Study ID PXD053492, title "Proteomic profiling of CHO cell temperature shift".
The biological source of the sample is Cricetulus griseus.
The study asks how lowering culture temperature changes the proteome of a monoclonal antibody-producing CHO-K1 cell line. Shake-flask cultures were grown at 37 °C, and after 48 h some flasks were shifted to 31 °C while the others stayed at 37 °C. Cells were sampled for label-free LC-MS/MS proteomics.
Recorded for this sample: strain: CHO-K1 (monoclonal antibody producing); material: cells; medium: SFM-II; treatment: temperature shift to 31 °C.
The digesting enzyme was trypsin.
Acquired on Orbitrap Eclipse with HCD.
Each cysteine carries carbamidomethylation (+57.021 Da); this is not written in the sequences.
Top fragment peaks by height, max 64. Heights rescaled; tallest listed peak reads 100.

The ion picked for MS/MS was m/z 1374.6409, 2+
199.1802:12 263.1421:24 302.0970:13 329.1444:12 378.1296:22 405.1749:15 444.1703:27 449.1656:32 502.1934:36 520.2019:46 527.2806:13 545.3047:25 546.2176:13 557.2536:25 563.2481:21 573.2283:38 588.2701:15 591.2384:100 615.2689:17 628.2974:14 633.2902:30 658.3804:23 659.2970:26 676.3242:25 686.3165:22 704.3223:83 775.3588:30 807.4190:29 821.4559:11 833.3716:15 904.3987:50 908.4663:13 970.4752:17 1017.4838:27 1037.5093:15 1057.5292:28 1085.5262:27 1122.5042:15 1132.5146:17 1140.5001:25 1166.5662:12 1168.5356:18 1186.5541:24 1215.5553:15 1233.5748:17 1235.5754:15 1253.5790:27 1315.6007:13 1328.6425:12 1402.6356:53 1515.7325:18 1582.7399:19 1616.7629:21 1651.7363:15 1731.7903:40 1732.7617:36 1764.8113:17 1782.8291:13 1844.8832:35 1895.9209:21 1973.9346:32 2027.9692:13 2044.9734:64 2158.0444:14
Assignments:
263.1421,y2 +IM
807.4190,y7
970.4752,y8 +Y
1057.5292,y9 +S
1186.5541,y10 +E
1315.6007,y11 +E
1402.6356,y12 +S
1515.7325,y13 +L
1616.7629,y14 +T
1731.7903,y15 +D
1844.8832,y16 +L
1973.9346,y17 +E
2044.9734,y18 +A
2158.0444,y19 +I
405.1749,b4
520.2019,b5 +D
591.2384,b6 +A
704.3223,b7 +I
775.3588,b8 +A
904.3987,b9 +E
1017.4838,b10 +L
1132.5146,b11 +D
1233.5748,b12 +T
1168.5356,y10-H2O
502.1934,b5-H2O
573.2283,b6-H2O
686.3165,b7-H2O
1215.5553,b12-H2O
1328.6425,b13-H2O
563.2481,a6
676.3242,a7
302.0970,int. DDA
378.1296,int. FDD
449.1656,int. AFDD
Potential peptides: {"AAFDDAIAELDTLSEESYKDSTLIM": 0.99}
Chemical formula: C119H186N26O46S | Error: -2.3 ppm | Explained intensity: 65% | From protein: 14-3-3 protein epsilon (LOC100753603, A0A8C2LRM9) | Location: 197-221 | Organism: Cricetulus griseus | Precursor neutral mass: 2747.267 Da